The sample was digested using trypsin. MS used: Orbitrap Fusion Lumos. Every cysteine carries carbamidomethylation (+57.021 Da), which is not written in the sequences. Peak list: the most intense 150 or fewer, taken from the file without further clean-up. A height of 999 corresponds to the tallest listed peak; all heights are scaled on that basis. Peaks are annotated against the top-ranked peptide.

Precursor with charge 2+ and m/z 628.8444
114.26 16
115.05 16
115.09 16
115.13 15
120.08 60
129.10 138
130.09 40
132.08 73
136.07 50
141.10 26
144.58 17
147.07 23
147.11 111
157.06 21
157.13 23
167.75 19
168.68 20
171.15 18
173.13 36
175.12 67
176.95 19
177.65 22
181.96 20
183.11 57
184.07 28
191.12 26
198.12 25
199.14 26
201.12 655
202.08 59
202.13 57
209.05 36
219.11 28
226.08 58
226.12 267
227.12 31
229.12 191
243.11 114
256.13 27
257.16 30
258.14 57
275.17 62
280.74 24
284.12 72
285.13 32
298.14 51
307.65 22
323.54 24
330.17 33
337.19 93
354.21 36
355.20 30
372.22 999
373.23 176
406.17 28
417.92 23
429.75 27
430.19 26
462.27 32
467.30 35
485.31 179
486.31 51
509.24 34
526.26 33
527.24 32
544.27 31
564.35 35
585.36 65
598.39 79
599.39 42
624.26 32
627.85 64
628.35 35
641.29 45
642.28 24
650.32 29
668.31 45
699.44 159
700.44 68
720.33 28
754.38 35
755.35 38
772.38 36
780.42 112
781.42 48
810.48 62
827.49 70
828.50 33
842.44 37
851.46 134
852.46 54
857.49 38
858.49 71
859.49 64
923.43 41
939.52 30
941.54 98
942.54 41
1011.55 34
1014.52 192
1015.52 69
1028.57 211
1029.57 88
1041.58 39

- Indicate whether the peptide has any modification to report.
  No modification to report.

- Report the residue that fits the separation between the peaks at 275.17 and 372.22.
  For a gap of 97.05, the match is proline (P), with residue mass 97.05.

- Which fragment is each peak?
  147.11 (y1+) | 275.17 (y2+) | 372.22 (y3+) | 485.31 (y4+) | 598.39 (y5+) | 699.44 (y6+) | 827.49 (y7+) | 941.54 (y8+) | 1028.57 (y9+) | 229.12 (b2+) | 430.19 (b4+) | 772.38 (b7+) | 129.10 (y1-H2O+) | 130.09 (y1-NH3+) | 257.16 (y2-H2O+) | 258.14 (y2-NH3+) | 354.21 (y3-H2O+) | 355.20 (y3-NH3+) | 467.30 (y4-H2O+) | 810.48 (y7-NH3+) | 462.27 (y8-H2O++) | 1011.55 (y9-NH3+) | 298.14 (b3-H2O+) | 641.29 (b6-H2O+) | 642.28 (b6-NH3+) | 754.38 (b7-H2O+) | 755.35 (b7-NH3+) | 201.12 (a2+) | 184.07 (internal-SN-H2O) | 198.12 (internal-PQ-CO) | 202.08 (internal-SN) | 226.12 (internal-PQ) | 243.11 (internal-NQ) | 202.13 (a2+ isotope) | 227.12 (internal-PQ isotope) | 373.23 (y3+ isotope) | 486.31 (y4+ isotope) | 599.39 (y5+ isotope) | 700.44 (y6+ isotope) | 828.50 (y7+ isotope) | 942.54 (y8+ isotope) | 1029.57 (y9+ isotope)

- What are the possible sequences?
  DLSNQTLLPQK
Certainty: secure

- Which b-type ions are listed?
  b2, b4 and b7.

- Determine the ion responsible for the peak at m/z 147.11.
  m/z 147.11 = y1+; the last residue (K), charge 1+.

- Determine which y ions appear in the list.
  y1, y2, y3, y4, y5, y6, y7, y8 and y9.